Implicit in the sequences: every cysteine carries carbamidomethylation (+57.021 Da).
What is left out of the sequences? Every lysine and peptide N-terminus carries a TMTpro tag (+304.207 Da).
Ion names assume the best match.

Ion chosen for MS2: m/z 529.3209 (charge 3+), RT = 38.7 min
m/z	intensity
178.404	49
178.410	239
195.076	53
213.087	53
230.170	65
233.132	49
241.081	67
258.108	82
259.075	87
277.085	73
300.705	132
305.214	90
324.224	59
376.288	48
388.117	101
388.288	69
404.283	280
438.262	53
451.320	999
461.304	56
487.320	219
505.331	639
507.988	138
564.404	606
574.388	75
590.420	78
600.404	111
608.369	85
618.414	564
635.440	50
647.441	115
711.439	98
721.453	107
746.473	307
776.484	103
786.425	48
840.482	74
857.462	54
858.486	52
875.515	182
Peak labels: 451.320 = y1 +K, 564.404 = y2 +L, 711.439 = y3 +M[Oxidation], 840.482 = y4 +E, 404.283 = b1 +V, 505.331 = b2 +T, 618.414 = b3 +L, 746.473 = b4 +Q, 875.515 = b5 +E, 647.441 = y3-CH4SO, 776.484 = y4-CH4SO, 487.320 = b2-H2O, 600.404 = b3-H2O, 858.486 = b5-NH3, 376.288 = a1, 590.420 = a3, 507.988 = precursor-CH4SO^3, 258.108 = int(QE), 259.075 = int(EM[Oxidation]-H2O), 277.085 = int(EM[Oxidation]), 305.214 = tag ion
Shortlist:
  VTLQEM[Oxidation]LK - 0.99
Modifications: oxidation on M6; Chemical formula: C58[13C]14H126N12[15N]4O20S; Calculated mass: 1584.9406 Da; Error: +0.2 ppm; Explained intensity: 77%; Bond coverage: 7 of 7; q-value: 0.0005; Protein: Conserved oligomeric Golgi complex subunit 1 (COG1, Q8WTW3); Position in protein: 767-774

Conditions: Species sampled: Homo sapiens. The sample: strain: HCT116; material: cell lysate; extract: soluble fraction after 48-58 °C heat gradient; multiplexed treatments: water control, O-acetyl-ADP-ribose, ADP-ribose, nicotinamide, NAD, AMP (1 mM each). The enzyme used for digestion was trypsin. Fragmentation by HCD; spectra measured on Orbitrap Fusion Lumos.